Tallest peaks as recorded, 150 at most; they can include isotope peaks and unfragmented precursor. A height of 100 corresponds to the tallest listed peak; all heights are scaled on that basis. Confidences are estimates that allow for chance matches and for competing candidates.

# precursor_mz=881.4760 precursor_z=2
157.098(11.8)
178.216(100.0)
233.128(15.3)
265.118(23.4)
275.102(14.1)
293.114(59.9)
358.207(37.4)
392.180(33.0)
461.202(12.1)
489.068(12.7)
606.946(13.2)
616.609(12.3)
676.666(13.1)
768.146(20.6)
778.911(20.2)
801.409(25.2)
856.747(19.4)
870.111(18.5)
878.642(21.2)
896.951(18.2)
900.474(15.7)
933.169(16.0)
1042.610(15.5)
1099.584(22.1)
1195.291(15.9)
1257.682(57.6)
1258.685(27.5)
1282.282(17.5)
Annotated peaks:
ion	m/z
y3 +PNK	358.207
y11	1257.682
b2 +EY	293.114
b3 +V	392.180
b2-H2O	275.102
a2	265.118
int PSFE	461.202
y11 iso1	1258.685
Ranked matches:
1) EYVLPSFEVQLVPNK: 90%
Calculated mass: 1760.9349 Da | Cleavages seen: 4 of 14 | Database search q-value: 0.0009 | Protein's organism: Macaca mulatta | Neutral mass: 1760.937 Da | Residues the ladder does not order: E1-Y2, P5-V12, P13-K15

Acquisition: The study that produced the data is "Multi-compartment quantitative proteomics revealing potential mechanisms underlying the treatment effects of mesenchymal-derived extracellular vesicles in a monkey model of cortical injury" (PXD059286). Species: Macaca mulatta. Recorded for this sample: material: depleted plasma; health: cortical injury of primary motor cortex; time: 14 days after injury (before second infusion). Proteolytic enzyme: trypsin. Measured on Orbitrap Fusion Lumos (HCD).